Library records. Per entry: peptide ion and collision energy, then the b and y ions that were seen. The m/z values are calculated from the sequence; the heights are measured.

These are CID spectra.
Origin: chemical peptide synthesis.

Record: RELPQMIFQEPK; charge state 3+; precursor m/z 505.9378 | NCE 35
143.5791	1 b2++
147.1128	9 y1
187.1077	4 y3++
200.1212	1 b3++
244.1656	95 y2
248.6475	10 b4++
251.1370	4 y4++
286.1510	12 b2
312.6768	226 b5++
324.6712	88 y5++
373.2082	108 y3
378.1971	419 b6++
381.2133	282 y6++
399.2350	129 b3
434.7391	632 b7++
446.7335	182 y7++
501.2667	23 y4
508.2733	1 b8++
559.2892	32 y9++
572.3026	94 b9++
615.8312	20 y10++
624.3464	384 b5
636.8239	88 b10++
648.3351	999 y5
680.3525	14 y11++
685.3503	18 b11++
755.3868	461 b6
761.4192	293 y6
868.4709	79 b7
892.4597	203 y7
1015.5394	5 b8
1020.5182	1 y8

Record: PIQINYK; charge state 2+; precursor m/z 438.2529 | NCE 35
147.1128	11 y1
211.1441	202 b2
310.1761	30 y2
333.1845	4 y5++
339.2027	139 b3
389.7265	17 y6++
424.2191	68 y3
452.2867	19 b4
537.3031	218 y4
566.3297	17 b5
665.3617	999 y5
729.3930	25 b6
778.4457	137 y6

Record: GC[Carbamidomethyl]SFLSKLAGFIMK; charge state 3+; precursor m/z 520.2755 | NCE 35
147.1128	1 y1
196.1223	1 y3++
218.0594	62 b2
269.6565	3 y4++
278.1533	8 y2
298.1673	5 y5++
305.0914	14 b3
333.6858	18 y6++
390.2278	41 y7++
390.6891	41 b7++
391.2374	23 y3
447.2311	75 b8++
452.1598	10 b4
454.2753	43 y8++
482.7497	150 b9++
497.7914	52 y9++
511.2604	117 b10++
538.3058	24 y4
554.3334	69 y10++
565.2439	20 b5
584.7946	6 b11++
595.3272	191 y5
627.8676	82 y11++
641.3367	5 b12++
652.2759	21 b6
666.3643	138 y6
671.3836	999 y12++
706.8569	11 b13++
751.3989	5 y13++
779.4484	45 y7
780.3709	41 b7
893.4550	16 b8
907.5434	2 y8
964.4921	2 b9
994.5754	1 y9
1021.5135	1 b10
1107.6594	1 y10
1168.5819	1 b11
1281.6660	1 b12

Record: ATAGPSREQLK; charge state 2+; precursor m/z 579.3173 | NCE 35
173.0921	54 b2
244.1292	62 b3
260.1969	147 y2
301.1506	49 b4
380.7192	41 y6++
385.6932	15 b8++
388.2554	110 y3
398.2034	37 b5
429.2456	260 y7++
449.7225	151 b9++
457.7563	718 y8++
485.2354	246 b6
493.2749	999 y9++
506.2645	120 b10++
517.2980	87 y4
543.7988	382 y10++
641.3365	80 b7
673.3992	35 y5
760.4312	64 y6
770.3792	232 b8
857.4839	231 y7
898.4377	296 b9
914.5054	310 y8
985.5425	183 y9
1011.5218	548 b10
1086.5902	2 y10

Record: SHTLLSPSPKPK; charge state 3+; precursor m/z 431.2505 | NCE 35
147.1128	51 y1
220.1186	11 b4++
225.0982	385 b2
235.1603	57 y4++
244.1656	191 y2
276.6606	62 b5++
320.1767	115 b6++
326.1459	141 b3
327.2027	999 y6++
368.7030	163 b7++
370.7187	318 y7++
372.2605	73 y3
412.2191	169 b8++
439.2299	67 b4
469.3133	666 y4
483.8028	170 y9++
534.3266	964 y10++
552.3140	324 b5
556.3453	247 y5
573.3193	136 b11++
639.3461	420 b6
653.3981	433 y6
736.3988	6 b7
740.4301	82 y7
823.4308	15 b8
853.5142	33 y8
920.4836	1 b9
966.5983	1 y9
1048.5786	2 b10

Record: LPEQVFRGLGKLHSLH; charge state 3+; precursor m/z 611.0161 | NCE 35
211.1441	30 b2
247.1295	4 y4++
269.1608	24 y2
303.6715	16 y5++
340.1867	24 b3
356.1928	53 y3
367.7190	9 y6++
396.2298	21 y7++
435.7452	40 b7++
452.7718	7 y8++
464.2560	29 b8++
468.2453	17 b4
481.2825	14 y9++
493.2518	65 y4
520.7980	31 b9++
549.3087	27 b10++
559.3331	88 y10++
567.3137	423 b5
606.3358	3 y5
613.3562	2 b11++
632.8673	71 y11++
669.8983	89 b12++
682.4015	103 y12++
714.3821	14 b6
734.4308	19 y6
738.4277	151 b13++
746.4308	316 y13++
781.9437	315 b14++
791.4523	150 y7
810.9521	617 y14++
838.4858	999 b15++
859.4785	513 y15++
870.4832	24 b7
904.5363	4 y8
927.5047	28 b8
961.5578	24 y9
1040.5887	49 b9
1097.6102	23 b10
1117.6589	1 y10
1225.7052	6 b11
1338.7892	4 b12
1363.7957	3 y12
1562.8801	2 b14

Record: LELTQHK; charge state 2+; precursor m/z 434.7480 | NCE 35
147.1128	55 y1
243.1339	400 b2
257.1426	12 y4++
284.1717	54 y2
313.6847	151 y5++
356.2180	74 b3
361.6952	28 b6++
378.2060	157 y6++
412.2303	198 y3
457.2657	19 b4
513.2780	245 y4
585.3243	37 b5
626.3621	999 y5
722.3832	108 b6
755.4046	83 y6

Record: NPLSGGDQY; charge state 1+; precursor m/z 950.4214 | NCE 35
310.1397	41 y2
325.1870	106 b3
412.2191	186 b4
425.1667	11 y3
469.2405	34 b5
482.1881	8 y4
526.2620	100 b6
539.2096	97 y5
626.2416	778 y6
641.2889	632 b7
739.3257	369 y7
769.3475	954 b8
836.3785	999 y8

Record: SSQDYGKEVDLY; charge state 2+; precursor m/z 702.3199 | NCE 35
295.1652	85 y2
303.1299	12 b3
410.1922	63 y3
412.2134	3 y7++
418.1569	71 b4
448.1932	3 b8++
493.7451	5 y8++
497.7274	24 b9++
509.2606	15 y4
551.2586	4 y9++
555.2409	429 b10++
581.2202	134 b5
611.7830	999 b11++
615.2878	100 y10++
638.2416	50 b6
638.3032	50 y5
658.8039	7 y11++
766.3366	80 b7
766.3981	80 y6
823.4196	186 y7
895.3792	65 b8
986.4829	81 y8
994.4476	303 b9
1101.5099	59 y9
1109.4746	364 b10
1222.5586	162 b11
1229.5685	4 y10

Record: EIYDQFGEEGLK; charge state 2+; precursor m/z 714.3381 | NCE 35
243.1339	78 b2
260.1969	32 y2
316.6661	4 y6++
317.2183	139 y3
390.2003	19 y7++
406.1973	31 b3
446.2609	265 y4
454.2296	28 y8++
511.7431	34 y9++
521.2242	55 b4
575.3035	144 y5
593.2748	739 y10++
632.3250	999 y6
649.2828	140 b5
779.3934	980 y7
796.3512	118 b6
853.3727	33 b7
907.4520	245 y8
982.4153	79 b8
1022.4789	484 y9
1111.4579	64 b9
1168.4794	57 b10
1185.5422	486 y10
1281.5634	135 b11
1298.6263	2 y11

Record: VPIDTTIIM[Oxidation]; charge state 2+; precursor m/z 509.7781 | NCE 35
166.0532	404 y1
197.1284	3 b2
279.1373	312 y2
310.2125	3 b3
392.2214	55 y3
425.2395	9 b4
493.2690	72 y4
526.2871	3 b5
594.3167	10 y5
627.3348	48 b6
709.3437	6 y6
740.4189	371 b7
822.4277	1 y7
853.5029	999 b8
919.4805	1 y8

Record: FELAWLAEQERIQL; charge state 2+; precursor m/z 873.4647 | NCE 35
260.1605	48 y2
277.1183	32 b2
373.2445	65 y3
390.2024	62 b3
458.2484	2 y7++
461.2395	57 b4
529.3456	252 y4
550.3090	5 y9++
643.3486	11 y10++
647.3188	115 b5
658.3882	227 y5
678.8671	20 y11++
687.3461	410 b11++
735.4092	41 y12++
743.8881	179 b12++
760.4028	225 b6
786.4468	204 y6
799.9305	33 y13++
807.9174	999 b13++
831.4399	151 b7
915.4894	251 y7
960.4825	127 b8
986.5266	422 y8
1088.5411	147 b9
1099.6106	268 y9
1217.5837	208 b10
1285.6899	166 y10
1356.7271	52 y11
1373.6848	308 b11
1469.8110	22 y12
1486.7689	703 b12
1598.8536	1 y13
1614.8275	2 b13

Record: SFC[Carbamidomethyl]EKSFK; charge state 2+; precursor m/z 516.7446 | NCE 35
147.1128	7 y1
235.1077	150 b2
294.1812	55 y2
326.6416	1 b5++
370.1576	5 b6++
381.2133	222 y3
395.1384	68 b3
399.6944	717 y6++
473.2286	268 y7++
509.3082	197 y4
524.1810	38 b4
638.3508	259 y5
652.2759	81 b5
739.3079	54 b6
798.3815	999 y6
886.3763	127 b7
945.4499	4 y7